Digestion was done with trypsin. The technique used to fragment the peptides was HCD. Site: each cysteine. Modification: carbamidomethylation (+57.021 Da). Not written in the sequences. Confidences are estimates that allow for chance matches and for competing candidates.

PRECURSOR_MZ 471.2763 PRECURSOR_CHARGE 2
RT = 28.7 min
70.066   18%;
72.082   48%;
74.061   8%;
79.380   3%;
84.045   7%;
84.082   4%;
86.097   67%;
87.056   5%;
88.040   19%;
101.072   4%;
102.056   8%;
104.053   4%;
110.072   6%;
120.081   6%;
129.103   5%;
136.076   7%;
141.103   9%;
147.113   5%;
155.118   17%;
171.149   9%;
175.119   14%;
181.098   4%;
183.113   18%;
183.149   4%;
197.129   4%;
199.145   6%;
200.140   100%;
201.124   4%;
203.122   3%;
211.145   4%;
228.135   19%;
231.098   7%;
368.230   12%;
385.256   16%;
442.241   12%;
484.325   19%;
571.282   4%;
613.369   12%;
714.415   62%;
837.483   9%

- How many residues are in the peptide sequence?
  It contains 8 residues.

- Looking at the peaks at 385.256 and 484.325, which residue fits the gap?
  That is a gap of 99.069, so it matches valine (V) (residue mass 99.068).

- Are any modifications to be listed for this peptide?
  No modification to report.

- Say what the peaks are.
  immonium P	70.066
immonium V	72.082
immonium T	74.061
immonium E-H2O	84.045
immonium L/I	86.097
a(1)	87.056
immonium E	102.056
y(1)	175.119
internal-PL-CO	183.149
internal-VP	197.129
a(2)	200.140
internal-PL	211.145
b(2)	228.135
internal-TE	231.098
y(3)-NH3	368.230
y(3)	385.256
y(4)	484.325
y(5)	613.369
y(6)	714.415

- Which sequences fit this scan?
  * NITEVPLR, 99%

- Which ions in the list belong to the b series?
  b2.

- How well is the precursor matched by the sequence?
  Referenced to the computed m/z of 471.2744, the error is +4.1 ppm.